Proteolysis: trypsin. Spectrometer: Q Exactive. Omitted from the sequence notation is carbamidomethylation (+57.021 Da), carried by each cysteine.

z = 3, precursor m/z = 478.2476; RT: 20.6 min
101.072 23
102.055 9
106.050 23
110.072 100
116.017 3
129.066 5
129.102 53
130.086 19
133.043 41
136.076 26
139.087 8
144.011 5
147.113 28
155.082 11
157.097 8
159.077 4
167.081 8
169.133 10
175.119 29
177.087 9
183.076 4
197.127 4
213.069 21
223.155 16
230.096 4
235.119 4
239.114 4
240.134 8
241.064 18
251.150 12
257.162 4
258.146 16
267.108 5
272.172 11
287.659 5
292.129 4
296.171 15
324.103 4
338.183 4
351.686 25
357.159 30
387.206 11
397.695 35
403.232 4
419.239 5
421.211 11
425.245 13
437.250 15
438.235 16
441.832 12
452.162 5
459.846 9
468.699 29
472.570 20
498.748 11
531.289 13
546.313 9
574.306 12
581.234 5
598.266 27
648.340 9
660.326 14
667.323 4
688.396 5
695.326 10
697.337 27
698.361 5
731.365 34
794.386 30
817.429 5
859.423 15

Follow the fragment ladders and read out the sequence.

Precursor m/z 478.2476, charge 3+, neutral mass 1431.721 Da.

y series read C-terminus first; origin at water plus a proton (19.018):
y1 175.119: +156.101 = R
y3 403.232: +228.113 = a gap, perhaps D + L/I, or E + V, or M + P
y4 531.289: +128.057 = Q
y5 660.326: +129.037 = E
y6 731.365: +71.039 = A
y7 859.423: +128.058 = Q
Gap between the last y ion and the whole peptide (MH+): 573.31 = a stretch that the mass alone does not identify

We read the b series from the N-terminus, starting from a proton (1.007):
b2 251.150: +250.143 = a gap, perhaps H + L/I
b3 338.183: +87.033 = S
b4 437.250: +99.067 = V
b5 574.306: +137.056 = H

From these steps alone: <250.143>SVHQAEQ<228.113>R.

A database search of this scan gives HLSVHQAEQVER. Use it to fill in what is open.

HL weighs 250.143, for the gap of 250.143.
VE weighs 228.111, for the gap of 228.113.
Peptide mass: 1431.722 Da (calculated).

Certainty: firm
Peaks accounted for: 101.072 = Q immonium, 102.055 = E immonium, 110.072 = H immonium, 175.119 = y(1), 223.155 = a(2), 251.150 = b(2), 287.659 = b(5)^2, 338.183 = b(3), 351.686 = b(6)^2, 387.206 = b(7)^2, 403.232 = y(3), 419.239 = b(4)-H2O, 421.211 = y(7)-H2O^2, 437.250 = b(4), 472.570 = p-NH3^3, 498.748 = y(8)^2, 531.289 = y(4), 546.313 = a(5), 574.306 = b(5), 648.340 = y(11)^2, 660.326 = y(5), 731.365 = y(6), 859.423 = y(7)